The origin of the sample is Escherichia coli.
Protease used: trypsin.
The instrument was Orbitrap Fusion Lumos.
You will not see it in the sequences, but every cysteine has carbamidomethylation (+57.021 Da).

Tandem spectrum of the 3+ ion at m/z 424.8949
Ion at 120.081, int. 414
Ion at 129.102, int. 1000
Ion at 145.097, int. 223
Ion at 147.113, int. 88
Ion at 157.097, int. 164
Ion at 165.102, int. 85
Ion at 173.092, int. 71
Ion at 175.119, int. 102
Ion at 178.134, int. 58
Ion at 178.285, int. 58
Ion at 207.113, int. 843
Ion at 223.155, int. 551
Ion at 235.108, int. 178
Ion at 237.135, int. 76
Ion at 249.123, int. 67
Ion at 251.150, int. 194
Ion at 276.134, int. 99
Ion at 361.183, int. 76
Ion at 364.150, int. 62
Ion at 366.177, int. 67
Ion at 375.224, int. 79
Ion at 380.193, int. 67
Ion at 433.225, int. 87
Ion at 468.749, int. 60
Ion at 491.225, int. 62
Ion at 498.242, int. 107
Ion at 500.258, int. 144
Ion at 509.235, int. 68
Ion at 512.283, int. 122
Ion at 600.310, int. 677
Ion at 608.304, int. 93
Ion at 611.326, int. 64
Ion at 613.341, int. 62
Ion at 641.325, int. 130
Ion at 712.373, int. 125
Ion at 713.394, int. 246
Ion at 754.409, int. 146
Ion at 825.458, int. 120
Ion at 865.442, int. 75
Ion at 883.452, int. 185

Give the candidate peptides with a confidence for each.
* TAFQLTLHGER (very high)

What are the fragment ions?
Imm-F	120.081
a2	145.097
b2	173.092
y1	175.119
y3	361.183
y8-17^2	468.749
y4	498.242
y5	611.326
y6	712.373
y7	825.458

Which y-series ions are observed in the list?
y1, y3, y4, y5, y6 and y7.